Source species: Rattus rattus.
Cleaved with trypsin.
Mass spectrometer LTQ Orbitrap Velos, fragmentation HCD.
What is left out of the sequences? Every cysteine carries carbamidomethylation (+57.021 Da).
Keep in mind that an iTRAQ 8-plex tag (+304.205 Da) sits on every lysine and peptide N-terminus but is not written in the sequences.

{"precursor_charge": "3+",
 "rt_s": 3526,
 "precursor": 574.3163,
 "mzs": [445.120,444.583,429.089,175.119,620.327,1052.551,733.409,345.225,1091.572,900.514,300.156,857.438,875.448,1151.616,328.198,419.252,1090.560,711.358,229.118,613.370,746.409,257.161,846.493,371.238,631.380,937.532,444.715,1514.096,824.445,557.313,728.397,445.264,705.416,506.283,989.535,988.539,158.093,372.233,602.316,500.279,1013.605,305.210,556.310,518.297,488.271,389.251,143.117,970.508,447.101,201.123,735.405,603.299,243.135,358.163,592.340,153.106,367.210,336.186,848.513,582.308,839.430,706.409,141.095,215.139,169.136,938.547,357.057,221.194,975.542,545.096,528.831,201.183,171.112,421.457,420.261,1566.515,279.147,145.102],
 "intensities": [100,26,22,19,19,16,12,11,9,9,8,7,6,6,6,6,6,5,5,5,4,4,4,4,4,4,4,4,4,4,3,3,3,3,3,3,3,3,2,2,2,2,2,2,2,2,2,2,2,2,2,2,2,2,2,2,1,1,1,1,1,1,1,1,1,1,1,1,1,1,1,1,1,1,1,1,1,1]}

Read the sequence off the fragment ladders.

The precursor is at m/z 574.3163, its charge is 3+, and its neutral mass is 1719.927 Da.

y series read C-terminus first; origin at water plus a proton (19.018):
y1 175.119: +156.101 = R
y3 389.251: +214.132 = possibly L/I + T
y4 518.297: +129.046 = E
y5 631.380: +113.083 = L/I
y6 746.409: +115.029 = D
y7 875.448: +129.039 = E
y8 988.539: +113.091 = L/I
Mass difference, last y ion to MH+: 732.40 = residues left unassigned

b ladder (N-terminus first), start = proton (1.007):
b1 419.252: +418.245 = N with the terminal +304.21
b2 506.283: +87.031 = S
b3 620.327: +114.044 = N
b4 733.409: +113.082 = L/I
b5 846.493: +113.084 = L/I
b6 975.542: +129.049 = E
b7 1090.560: +115.018 = D

Sequence with mass gaps: NSNLLEDLE[214.132 Da]R. Read L as L or I.

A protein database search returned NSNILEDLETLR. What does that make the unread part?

TL weighs 214.132, for the gap of 214.132.
Total: 1719.931 Da calculated, 1719.927 Da from the precursor.

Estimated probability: 99%
Peak annotations: 158.093 y1-NH3; 175.119 y1; 305.210 cleaved tag; 358.163 internal-LED; 371.238 y3-H2O; 372.233 y3-NH3; 389.251 y3; 419.252 b1; 420.261 b1 iso1; 488.271 b2-H2O; 500.279 y4-H2O; 506.283 b2; 518.297 y4; 592.340 a3; 602.316 b3-H2O; 603.299 b3-NH3; 613.370 y5-H2O; 620.327 b3; 631.380 y5; 705.416 a4; 706.409 a4 iso1; 728.397 y6-H2O; 733.409 b4; 746.409 y6; 846.493 b5; 857.438 y7-H2O; 875.448 y7; 970.508 y8-H2O; 975.542 b6; 988.539 y8; 989.535 y8 iso1; 1090.560 b7